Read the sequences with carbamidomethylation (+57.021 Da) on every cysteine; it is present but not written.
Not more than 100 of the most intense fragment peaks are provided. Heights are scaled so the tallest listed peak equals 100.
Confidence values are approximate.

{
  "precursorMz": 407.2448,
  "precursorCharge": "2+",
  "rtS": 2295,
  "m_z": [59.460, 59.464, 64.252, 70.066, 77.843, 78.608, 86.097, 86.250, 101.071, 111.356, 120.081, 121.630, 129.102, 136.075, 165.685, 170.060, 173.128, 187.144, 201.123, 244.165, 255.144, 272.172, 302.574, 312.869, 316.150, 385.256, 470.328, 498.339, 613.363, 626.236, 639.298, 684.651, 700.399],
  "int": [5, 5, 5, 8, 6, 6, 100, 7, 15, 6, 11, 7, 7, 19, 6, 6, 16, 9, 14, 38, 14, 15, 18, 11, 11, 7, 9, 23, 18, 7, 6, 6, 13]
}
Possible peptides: {"LSDLIPR": 0.99}
Chemical formula: C36H64N10O11 | Intensity explained: 52% | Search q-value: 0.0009 | Source protein: Ankyrin repeat protein nuc-2 (ASPBRDRAFT_56070, A0A1L9UIL8) | Position in protein: 622-628 | Observed mass: 812.475 Da | Residues the ladder does not order: P6-R7
Ion assignments: {"imm(P)": 70.066, "imm(L/I)": 86.097, "a2": 173.128, "b2": 201.123, "y2-NH3": 255.144, "y2": 272.172, "b3": 316.150, "y3": 385.256, "y4": 498.339, "y5": 613.363, "y6": 700.399}

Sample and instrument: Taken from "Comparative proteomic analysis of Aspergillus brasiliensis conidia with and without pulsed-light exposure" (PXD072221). The sample material stems from Aspergillus brasiliensis CBS 101740. Experimental condition: strain: CBS 101740; material: conidia; treatment: untreated control; dose: 0 J/cm2. The protease used was trypsin. Measurements were performed with Q Exactive HF as the instrument.